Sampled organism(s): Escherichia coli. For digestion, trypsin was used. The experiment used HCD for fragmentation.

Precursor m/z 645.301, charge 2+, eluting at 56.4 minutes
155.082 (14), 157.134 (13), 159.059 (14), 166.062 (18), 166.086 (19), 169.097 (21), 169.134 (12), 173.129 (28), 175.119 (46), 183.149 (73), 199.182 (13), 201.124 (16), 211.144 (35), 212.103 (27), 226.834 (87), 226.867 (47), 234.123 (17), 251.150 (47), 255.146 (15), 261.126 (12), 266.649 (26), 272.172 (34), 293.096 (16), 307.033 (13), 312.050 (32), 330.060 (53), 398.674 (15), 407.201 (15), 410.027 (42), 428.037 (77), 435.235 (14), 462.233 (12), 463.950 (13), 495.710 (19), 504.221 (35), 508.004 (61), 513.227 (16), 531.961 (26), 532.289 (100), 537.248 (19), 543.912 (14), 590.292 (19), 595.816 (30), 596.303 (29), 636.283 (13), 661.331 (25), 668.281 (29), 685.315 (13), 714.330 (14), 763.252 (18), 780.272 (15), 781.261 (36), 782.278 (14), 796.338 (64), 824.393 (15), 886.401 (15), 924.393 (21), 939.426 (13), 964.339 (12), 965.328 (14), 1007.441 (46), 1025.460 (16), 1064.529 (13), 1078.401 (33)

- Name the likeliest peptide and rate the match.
  IHNGDMQQTVF
Match confidence: almost certain, 99%

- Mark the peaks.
  y1	166.09
b2	251.15
b7²⁺	398.67
b9-H2O²⁺	504.22
b9²⁺	513.23
b5	537.25
b6	668.28
b7	796.34
b8	924.39
b9-H2O	1007.44
b9	1025.46

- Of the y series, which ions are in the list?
  y1.

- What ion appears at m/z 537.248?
  At m/z 537.248 the ion is b5, which denotes the first 5 residues (IHNGD), charge 1+.

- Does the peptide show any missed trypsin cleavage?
  It has none.

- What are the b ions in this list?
  b2, b5, b6, b7, b8 and b9.